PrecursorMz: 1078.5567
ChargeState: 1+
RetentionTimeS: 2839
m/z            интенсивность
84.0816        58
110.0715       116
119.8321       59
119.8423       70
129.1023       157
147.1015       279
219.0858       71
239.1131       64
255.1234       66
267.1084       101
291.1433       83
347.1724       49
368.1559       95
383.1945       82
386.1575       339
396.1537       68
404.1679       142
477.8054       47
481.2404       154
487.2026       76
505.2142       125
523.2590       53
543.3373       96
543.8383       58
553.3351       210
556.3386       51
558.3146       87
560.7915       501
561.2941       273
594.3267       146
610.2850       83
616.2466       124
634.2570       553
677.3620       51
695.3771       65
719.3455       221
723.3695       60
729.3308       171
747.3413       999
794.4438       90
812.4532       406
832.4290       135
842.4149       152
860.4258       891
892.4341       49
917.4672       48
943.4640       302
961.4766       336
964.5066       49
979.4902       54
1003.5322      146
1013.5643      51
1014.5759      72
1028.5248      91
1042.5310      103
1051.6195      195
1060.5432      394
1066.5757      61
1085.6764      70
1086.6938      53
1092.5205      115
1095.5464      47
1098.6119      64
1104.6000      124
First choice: HEHTEILTV
P(correct): 0.99
Mods: none | Chemical formula: C47H75N13O16 | Theoretical neutral mass: 1077.5455 Da | Mass error: +3.7 ppm | Share of listed intensity explained: 56%
Identified fragments: 110.0715 -> imm H | 239.1131 -> a2+ | 267.1084 -> b2+ | 368.1559 -> EHT internal | 404.1679 -> b3+ | 481.2404 -> HTEI internal | 487.2026 -> b4-H2O+ | 505.2142 -> b4+ | 556.3386 -> y5-H2O+ | 616.2466 -> b5-H2O+ | 634.2570 -> b5+ | 719.3455 -> a6+ | 729.3308 -> b6-H2O+ | 747.3413 -> b6+ | 794.4438 -> y7-H2O+ | 812.4532 -> y7+ | 832.4290 -> a7+ | 842.4149 -> b7-H2O+ | 860.4258 -> b7+ | 943.4640 -> b8-H2O+ | 961.4766 -> b8+ | 1060.5432 -> precursor-H2O+

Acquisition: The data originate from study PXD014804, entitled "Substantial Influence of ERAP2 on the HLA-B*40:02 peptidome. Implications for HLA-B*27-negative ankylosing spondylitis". Species sampled: Homo sapiens. Conditions of this sample: strain: HMy2.C1R transfected with HLA-B*40:02; material: B lymphoblastoid cells; extract: HLA class I-bound peptides (W6/32 immunoaffinity, acid elution). Take into account that no protease digestion was applied to these peptides. Fragmentation was carried out by HCD, with Q Exactive as the instrument.